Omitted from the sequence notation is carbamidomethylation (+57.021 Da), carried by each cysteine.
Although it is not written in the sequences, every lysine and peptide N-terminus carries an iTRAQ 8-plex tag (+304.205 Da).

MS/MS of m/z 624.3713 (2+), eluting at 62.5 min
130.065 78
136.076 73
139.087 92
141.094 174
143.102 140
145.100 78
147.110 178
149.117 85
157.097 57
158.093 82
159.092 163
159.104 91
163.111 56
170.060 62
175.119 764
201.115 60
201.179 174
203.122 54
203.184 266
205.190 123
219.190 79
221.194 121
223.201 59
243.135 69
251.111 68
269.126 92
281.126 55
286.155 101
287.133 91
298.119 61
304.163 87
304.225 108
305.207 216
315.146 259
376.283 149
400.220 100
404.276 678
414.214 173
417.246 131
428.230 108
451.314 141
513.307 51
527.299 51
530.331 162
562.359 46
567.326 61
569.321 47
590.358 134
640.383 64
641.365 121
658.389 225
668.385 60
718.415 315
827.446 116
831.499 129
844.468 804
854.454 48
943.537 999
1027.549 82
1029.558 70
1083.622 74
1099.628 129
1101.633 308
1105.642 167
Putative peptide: VWQILER (99%)
Formula: C51[13C]7H94N15[15N]O14 | Calculated mass: 1246.7341 Da | Precursor error: -4.8 ppm | Intensity explained: 49% | Backbone bonds with an ion: 6 of 6 | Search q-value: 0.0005
Ions assigned:
- 158.09: y1-NH3
- 159.09: imm. W
- 175.12: y1
- 243.14: internal-LE
- 286.16: y2-H2O
- 287.13: y2-NH3
- 304.16: y2
- 315.15: internal-WQ
- 376.28: a1
- 400.22: y3-NH3
- 404.28: b1
- 417.25: y3
- 428.23: internal-WQI
- 513.31: y4-NH3
- 530.33: y4
- 562.36: a2
- 590.36: b2
- 640.38: y5-H2O
- 641.37: y5-NH3
- 658.39: y5
- 718.42: b3
- 827.45: y6-NH3
- 831.50: b4
- 844.47: y6

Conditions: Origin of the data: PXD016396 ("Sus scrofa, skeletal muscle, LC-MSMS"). The sample comes from Sus scrofa domesticus. The proteins underwent trypsin digestion. The mass spectrometer used was Orbitrap Fusion, with HCD as the fragmentation method.